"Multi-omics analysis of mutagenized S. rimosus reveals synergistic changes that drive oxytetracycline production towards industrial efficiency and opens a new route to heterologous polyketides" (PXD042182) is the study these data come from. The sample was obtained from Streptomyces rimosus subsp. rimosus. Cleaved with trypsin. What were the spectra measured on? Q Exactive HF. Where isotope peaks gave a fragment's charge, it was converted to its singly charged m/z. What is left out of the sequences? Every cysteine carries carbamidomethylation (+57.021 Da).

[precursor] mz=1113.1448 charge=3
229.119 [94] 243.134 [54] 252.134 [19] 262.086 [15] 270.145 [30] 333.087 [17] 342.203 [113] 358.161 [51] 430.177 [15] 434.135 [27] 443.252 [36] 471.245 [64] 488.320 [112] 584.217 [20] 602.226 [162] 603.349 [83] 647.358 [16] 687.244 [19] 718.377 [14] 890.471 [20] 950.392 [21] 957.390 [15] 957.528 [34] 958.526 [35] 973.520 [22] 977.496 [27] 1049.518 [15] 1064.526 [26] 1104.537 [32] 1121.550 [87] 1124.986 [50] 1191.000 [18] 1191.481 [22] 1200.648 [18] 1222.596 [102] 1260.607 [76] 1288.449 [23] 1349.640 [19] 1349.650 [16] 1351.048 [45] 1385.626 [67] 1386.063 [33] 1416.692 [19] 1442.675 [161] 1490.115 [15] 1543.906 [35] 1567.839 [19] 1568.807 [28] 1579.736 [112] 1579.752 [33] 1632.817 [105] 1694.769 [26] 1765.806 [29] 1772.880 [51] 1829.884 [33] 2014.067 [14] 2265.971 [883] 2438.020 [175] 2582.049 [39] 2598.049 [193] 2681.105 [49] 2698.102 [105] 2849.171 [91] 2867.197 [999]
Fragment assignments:
m/z 488.320: y4
m/z 603.349: y5
m/z 718.377: y6
m/z 977.496: y9
m/z 1064.526: y10
m/z 1121.550: y11
m/z 1222.596: y12
m/z 1442.675: y14
m/z 1579.736: y15
m/z 1694.769: y16
m/z 1765.806: y17
m/z 2265.971: y21
m/z 1191.000: y22 2+
m/z 2438.020: y23
m/z 2598.049: y24
m/z 2867.197: y27
m/z 229.119: b2
m/z 342.203: b3
m/z 471.245: b4
m/z 1124.986: y21-NH3 2+
m/z 2681.105: y25-H2O
m/z 2849.171: y27-H2O
m/z 1490.115: y28-NH3 2+
m/z 443.252: a4
m/z 243.134: LE internal
m/z 252.134: PAT-H2O internal
m/z 262.086: TC internal
m/z 270.145: PAT internal
m/z 333.087: CGD internal
m/z 358.161: DLE internal
m/z 430.177: PATC internal
m/z 434.135: TCGD internal
m/z 602.226: PATCGD internal
m/z 687.244: PNCEAD internal
Leading candidate: LDLEPATCGDPNCEADHGYTGSSTADDLSLR
Certainty: 99%
Mods: only the fixed ones
Molecular formula: C135H209N39O56S2
Error: -0.6 ppm
Matched intensity: 79%
Source protein: Phosphodiesterase (SRIMR7_09980, A0ABY3YXC0)
Residues: 135-165
Taxon: Streptomyces rimosus
Neutral mass: 3336.413 Da
Order taken from the database: L1-D2, P5-T7, P11-E14, G18-Y19, S23-A25, L28-R31